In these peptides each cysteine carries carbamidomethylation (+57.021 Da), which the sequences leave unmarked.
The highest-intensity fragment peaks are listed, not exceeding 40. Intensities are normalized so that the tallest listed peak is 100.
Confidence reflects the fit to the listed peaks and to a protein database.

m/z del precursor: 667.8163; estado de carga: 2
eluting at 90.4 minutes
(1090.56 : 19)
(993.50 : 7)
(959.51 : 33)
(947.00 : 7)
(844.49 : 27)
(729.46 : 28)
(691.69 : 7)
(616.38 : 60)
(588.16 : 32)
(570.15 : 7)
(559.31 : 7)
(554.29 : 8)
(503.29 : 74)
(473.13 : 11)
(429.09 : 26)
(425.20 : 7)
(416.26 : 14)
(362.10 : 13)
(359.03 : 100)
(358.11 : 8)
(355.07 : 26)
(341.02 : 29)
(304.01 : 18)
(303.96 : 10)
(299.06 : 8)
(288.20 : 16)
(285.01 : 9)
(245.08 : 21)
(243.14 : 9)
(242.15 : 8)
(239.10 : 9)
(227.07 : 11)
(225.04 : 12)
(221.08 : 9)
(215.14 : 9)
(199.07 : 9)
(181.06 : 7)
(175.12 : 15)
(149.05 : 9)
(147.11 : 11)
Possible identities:
* EDMDDLLSQLR	confident, 99%
Modifications: none
Elemental formula: C54H91N15O22S
Calculated mass: 1333.6184 Da
Share of listed intensity explained: 52%
Protein: Nucleoprotein TPR (TPR, A0AAA9T4R9)
Position in protein: 1006-1016
Precursor neutral mass: 1333.618 Da
Stretches of unproven order: E1-D2
Fragment assignments: 175.12 (y1), 227.07 (b2-H2O), 242.15 (int. QL), 245.08 (b2), 288.20 (y2), 358.11 (b3-H2O), 362.10 (int. DMD), 416.26 (y3), 473.13 (b4-H2O), 503.29 (y4), 588.16 (b5-H2O), 616.38 (y5), 729.46 (y6), 844.49 (y7), 959.51 (y8), 1090.56 (y9)

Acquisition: The analysed material came from Bos taurus. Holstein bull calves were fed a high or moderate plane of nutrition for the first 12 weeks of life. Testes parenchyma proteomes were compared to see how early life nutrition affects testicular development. Sample conditions: material: testes parenchyma. The protease used was trypsin. Instrument used: Q Exactive. Fragmentation used: HCD.